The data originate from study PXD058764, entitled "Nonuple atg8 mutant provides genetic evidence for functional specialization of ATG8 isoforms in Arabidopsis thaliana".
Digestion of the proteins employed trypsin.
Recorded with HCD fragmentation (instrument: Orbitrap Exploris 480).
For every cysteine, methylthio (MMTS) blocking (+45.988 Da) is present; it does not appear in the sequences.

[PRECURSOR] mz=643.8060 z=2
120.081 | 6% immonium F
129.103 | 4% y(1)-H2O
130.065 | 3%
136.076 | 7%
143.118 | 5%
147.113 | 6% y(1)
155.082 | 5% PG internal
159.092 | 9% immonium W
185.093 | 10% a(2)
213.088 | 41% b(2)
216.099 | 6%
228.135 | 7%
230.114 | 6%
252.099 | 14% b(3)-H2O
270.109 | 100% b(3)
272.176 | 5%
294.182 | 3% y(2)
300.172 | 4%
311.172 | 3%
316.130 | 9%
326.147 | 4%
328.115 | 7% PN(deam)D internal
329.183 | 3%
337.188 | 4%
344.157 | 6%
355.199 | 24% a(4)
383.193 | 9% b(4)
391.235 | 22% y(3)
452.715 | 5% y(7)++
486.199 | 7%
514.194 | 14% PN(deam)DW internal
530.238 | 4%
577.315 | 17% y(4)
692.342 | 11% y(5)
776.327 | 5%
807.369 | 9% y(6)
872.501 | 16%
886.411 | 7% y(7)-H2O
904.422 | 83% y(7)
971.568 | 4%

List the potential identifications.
{"DPGIPN(deam)DWPFK": "confident, 99%"}

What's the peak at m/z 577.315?
You are looking at y(4) at m/z 577.315, which corresponds to the last 4 residues (WPFK), charge 1+.